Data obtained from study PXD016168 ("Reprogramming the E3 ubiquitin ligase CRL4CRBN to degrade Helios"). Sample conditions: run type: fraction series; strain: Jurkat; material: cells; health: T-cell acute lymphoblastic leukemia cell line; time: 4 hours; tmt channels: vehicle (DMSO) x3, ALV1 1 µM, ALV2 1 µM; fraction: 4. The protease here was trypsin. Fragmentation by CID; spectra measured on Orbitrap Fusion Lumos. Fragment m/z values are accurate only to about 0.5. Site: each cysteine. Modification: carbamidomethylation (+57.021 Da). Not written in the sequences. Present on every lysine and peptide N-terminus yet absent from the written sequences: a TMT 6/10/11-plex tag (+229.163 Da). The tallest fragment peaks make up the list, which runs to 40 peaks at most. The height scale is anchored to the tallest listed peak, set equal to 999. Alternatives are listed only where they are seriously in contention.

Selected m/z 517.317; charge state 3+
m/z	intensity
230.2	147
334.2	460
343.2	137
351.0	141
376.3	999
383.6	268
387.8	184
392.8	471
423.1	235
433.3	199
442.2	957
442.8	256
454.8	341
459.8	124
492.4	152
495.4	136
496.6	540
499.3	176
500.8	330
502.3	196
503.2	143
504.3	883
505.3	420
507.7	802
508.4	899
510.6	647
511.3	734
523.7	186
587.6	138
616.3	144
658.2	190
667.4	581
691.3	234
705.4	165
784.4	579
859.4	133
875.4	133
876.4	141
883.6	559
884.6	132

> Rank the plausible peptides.
1) LAELQVYQK [99%]

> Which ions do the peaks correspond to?
- y1, 376.3
- y2, 504.3
- y3, 667.4
- y3(2+), 334.2
- b1, 343.2
- b5, 784.4
- b5(2+), 392.8
- b6, 883.6
- b6(2+), 442.2
- b7(2+), 523.7
- b6-H2O(2+), 433.3
- y4(2+) or b5-H2O(2+), 383.6
- prec-H2O(3+), 511.3
- b6 M+1, 884.6